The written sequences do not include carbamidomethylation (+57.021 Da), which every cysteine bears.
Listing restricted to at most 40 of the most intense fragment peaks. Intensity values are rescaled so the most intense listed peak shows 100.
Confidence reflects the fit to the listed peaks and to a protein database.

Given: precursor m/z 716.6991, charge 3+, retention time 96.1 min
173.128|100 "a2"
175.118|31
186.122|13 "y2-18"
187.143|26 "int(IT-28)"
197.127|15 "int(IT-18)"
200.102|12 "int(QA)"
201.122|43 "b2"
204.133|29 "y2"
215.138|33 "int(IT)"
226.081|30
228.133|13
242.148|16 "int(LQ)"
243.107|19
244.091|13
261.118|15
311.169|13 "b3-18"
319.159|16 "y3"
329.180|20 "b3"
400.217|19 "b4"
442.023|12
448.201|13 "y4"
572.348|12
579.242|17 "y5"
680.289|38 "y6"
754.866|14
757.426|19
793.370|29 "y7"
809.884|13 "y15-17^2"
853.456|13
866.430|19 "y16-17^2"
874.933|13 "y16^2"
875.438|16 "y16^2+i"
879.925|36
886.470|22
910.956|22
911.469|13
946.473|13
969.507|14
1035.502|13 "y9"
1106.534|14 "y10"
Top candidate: SLQALQTDGKAEIITMEDGK (99%)
Precursor mass error: -1.2 ppm | Backbone bonds with an ion: 11 of 19 | Protein: Vacuolar protein-sorting-associated protein 25 (VPS25, A0A671YDV4) | Location: 186-205 | Taxon: Sparus aurata | Neutral mass: 2147.075 Da | Order not fixed by the main ion series: S1-L2, L5-K10, E12-I13, G19-K20

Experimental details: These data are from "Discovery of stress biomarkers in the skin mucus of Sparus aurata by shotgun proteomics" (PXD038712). Taxon: Sparus aurata. Conditions of this sample: material: skin mucus; treatment: repeated net-handling. The sample was digested using trypsin. The instrument in this experiment was Q Exactive.